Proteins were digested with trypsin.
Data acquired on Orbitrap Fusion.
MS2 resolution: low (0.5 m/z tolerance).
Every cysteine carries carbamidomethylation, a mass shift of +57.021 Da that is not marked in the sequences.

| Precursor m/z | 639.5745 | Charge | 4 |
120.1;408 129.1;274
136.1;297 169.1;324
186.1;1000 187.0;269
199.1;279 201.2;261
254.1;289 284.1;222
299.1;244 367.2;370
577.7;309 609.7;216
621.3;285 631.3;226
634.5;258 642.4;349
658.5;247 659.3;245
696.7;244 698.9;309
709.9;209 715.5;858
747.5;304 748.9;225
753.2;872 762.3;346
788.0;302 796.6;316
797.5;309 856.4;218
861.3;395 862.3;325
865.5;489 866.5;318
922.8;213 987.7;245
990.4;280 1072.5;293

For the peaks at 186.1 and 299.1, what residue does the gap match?
A gap of 113.0 fits leucine or isoleucine (L/I), residue mass 113.1.

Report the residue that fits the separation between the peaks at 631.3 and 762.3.
The interval measures 131.0 and matches methionine (M), residue mass 131.0.

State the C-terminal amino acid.
Residue: arginine (R).

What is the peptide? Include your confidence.
ANLLGLMLHSTYNHEVMDELVR
Confidence: very high

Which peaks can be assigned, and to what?
186.1 [b2], 753.2 [y12^2 or y19^3], 865.5 [y14^2], 861.3 [y7], 642.4 [b17^3], 762.3 [y6], 796.6 [y13^2], 136.1 [imm Y], 1072.5 [y18^2], 621.3 [y10^2], 990.4 [y8], 987.7 [y16^2], 299.1 [b3], 631.3 [y5], 856.4 [y14-H2O^2]

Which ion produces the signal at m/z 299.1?
Peak at m/z 299.1, assigned b3: the first 3 residues (ANL), charge 1+.

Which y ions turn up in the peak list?
y5, y6, y7, y8, y10, y13, y14, y16 and y18.